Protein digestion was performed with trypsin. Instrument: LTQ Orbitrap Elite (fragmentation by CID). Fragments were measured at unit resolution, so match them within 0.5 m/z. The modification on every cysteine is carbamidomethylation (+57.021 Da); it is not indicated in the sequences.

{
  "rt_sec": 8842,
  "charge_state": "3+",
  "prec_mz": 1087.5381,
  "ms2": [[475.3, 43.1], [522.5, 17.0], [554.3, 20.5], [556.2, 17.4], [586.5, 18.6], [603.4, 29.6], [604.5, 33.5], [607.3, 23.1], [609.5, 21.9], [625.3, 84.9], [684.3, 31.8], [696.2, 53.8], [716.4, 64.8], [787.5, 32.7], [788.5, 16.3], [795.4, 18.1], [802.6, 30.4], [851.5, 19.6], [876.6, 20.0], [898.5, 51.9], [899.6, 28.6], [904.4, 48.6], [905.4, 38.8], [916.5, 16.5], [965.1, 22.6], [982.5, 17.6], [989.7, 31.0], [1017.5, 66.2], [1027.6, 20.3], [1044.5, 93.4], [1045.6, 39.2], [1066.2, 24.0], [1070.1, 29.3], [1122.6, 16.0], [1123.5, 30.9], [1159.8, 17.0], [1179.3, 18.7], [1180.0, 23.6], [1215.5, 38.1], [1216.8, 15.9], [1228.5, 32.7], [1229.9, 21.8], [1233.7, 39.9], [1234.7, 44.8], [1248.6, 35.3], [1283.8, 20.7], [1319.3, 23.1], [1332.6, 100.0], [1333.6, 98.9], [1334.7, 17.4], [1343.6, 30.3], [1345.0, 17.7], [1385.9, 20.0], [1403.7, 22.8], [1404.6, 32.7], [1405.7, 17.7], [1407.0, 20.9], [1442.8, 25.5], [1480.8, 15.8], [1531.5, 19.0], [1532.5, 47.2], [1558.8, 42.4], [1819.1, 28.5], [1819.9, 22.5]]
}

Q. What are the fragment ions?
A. y4 475.3; y5 603.4; y6 716.4; y7 787.5; y9 1044.5; y12 1343.6; y13 1442.8; y18 2+ 965.1; y21 2+ 1122.6; y22 2+ 1179.3; b5 554.3; b6 625.3; b7 696.2; b9 904.4; b10 1017.5; b12 1233.7; b13 1332.6; b14 1403.7; y8-NH3 898.5; y9-NH3 1027.6; y20-H2O 2+ 1070.1; b6-H2O 607.3; b12-H2O 1215.5; y11 or b24-H2O 2+ 1228.5; y7 isotope 788.5; y8-NH3 isotope 899.6; y9 isotope 1045.6; b13 isotope 1333.6

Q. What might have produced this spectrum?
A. [-17.0265]-QVIDDAAAHLSEVAQGDDVDAIEQAIKNVDK (very strong, 99%)